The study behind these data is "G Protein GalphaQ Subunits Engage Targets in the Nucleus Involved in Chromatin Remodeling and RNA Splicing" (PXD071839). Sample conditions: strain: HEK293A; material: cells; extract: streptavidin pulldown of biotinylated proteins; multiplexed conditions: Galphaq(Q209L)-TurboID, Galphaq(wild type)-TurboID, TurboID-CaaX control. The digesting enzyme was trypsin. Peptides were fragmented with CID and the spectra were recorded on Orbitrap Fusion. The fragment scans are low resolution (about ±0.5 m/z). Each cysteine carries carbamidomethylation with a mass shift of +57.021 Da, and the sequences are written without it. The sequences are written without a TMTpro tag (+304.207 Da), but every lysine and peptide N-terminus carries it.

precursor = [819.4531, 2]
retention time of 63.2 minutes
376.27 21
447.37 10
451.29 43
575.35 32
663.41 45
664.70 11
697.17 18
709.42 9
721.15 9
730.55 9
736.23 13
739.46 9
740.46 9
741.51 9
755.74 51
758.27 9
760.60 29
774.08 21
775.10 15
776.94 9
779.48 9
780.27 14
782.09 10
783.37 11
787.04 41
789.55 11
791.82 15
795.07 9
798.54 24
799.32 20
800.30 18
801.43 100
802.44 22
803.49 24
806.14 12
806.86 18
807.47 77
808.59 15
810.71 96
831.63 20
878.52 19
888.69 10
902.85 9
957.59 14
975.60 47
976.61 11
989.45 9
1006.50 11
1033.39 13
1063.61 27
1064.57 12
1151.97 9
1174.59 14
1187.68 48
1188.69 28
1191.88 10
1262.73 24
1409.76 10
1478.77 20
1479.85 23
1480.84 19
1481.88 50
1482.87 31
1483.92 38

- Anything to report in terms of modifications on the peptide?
  No.

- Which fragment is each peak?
  y1 +K 451.29, y3 +PD 663.41, y5 +GS 807.47, y6 +A 878.52, y7 +Q 1006.50, y8 +G 1063.61, y10 +AQ 1262.73, b1 +A 376.27, b2 +A 447.37, b3 +Q 575.35, b5 +GQ 760.60, b6 +A 831.63, b8 +GS 975.60, b10 +PD 1187.68, b8-H2O 957.59, a6 803.49, p-H2O^2 810.71, y5 13C 808.59, b8 13C 976.61, y8 13C 1064.57, b10 13C 1188.69

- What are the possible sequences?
  AAQGQAGSPDK [secure, 99%]

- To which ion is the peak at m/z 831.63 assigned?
  The annotation at m/z 831.63 is b6, which stands for the first 6 residues (AAQGQA), charge 1+.